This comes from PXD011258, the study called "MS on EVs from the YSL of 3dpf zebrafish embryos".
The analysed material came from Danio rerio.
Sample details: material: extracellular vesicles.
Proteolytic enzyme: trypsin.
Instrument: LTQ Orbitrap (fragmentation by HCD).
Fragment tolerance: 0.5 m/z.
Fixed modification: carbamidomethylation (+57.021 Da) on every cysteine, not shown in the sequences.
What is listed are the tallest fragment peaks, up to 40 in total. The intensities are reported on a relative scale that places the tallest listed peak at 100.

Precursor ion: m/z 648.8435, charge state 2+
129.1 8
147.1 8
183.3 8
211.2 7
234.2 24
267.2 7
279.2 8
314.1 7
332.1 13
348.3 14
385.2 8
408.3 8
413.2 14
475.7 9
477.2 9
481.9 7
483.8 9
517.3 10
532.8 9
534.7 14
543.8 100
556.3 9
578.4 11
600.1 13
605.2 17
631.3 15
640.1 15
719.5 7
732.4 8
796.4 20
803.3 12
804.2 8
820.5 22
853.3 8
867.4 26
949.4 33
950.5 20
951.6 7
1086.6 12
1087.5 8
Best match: PIHETATEAISK (0.99)
PTMs: none | Molecular formula: C56H93N15O20 | Intensity explained: 60% | Bond coverage: 7 of 11 | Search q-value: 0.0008 | From protein: Vitellogenin 6 precursor (vtg6, A0A8M1NG90) | Position in protein: 471-482 | Order not fixed by the main ion series: P1-I2, A6-A9
Assigned peaks:
129.1 8 [y(1)-H2O]
147.1 8 [y(1)]
183.3 8 [a(2)]
211.2 7 [b(2)]
234.2 24 [y(2)]
267.2 7 [unassigned]
279.2 8 [unassigned]
314.1 7 [unassigned]
332.1 13 [unassigned]
348.3 14 [b(3)]
385.2 8 [unassigned]
408.3 8 [unassigned]
413.2 14 [unassigned]
475.7 9 [b(9)++ or y(9)++]
477.2 9 [b(4)]
481.9 7 [unassigned]
483.8 9 [unassigned]
517.3 10 [unassigned]
532.8 9 [unassigned]
534.7 14 [unassigned]
543.8 100 [y(10)++]
556.3 9 [unassigned]
578.4 11 [b(5)]
600.1 13 [unassigned]
605.2 17 [unassigned]
631.3 15 [b(6)-H2O or y(6)-NH3]
640.1 15 [prec-H2O++]
719.5 7 [y(7)]
732.4 8 [b(7)-H2O]
796.4 20 [unassigned]
803.3 12 [unassigned]
804.2 8 [unassigned]
820.5 22 [y(8)]
853.3 8 [unassigned]
867.4 26 [unassigned]
949.4 33 [y(9)]
950.5 20 [b(9)]
951.6 7 [b(9) iso1]
1086.6 12 [y(10)]
1087.5 8 [y(10) iso1]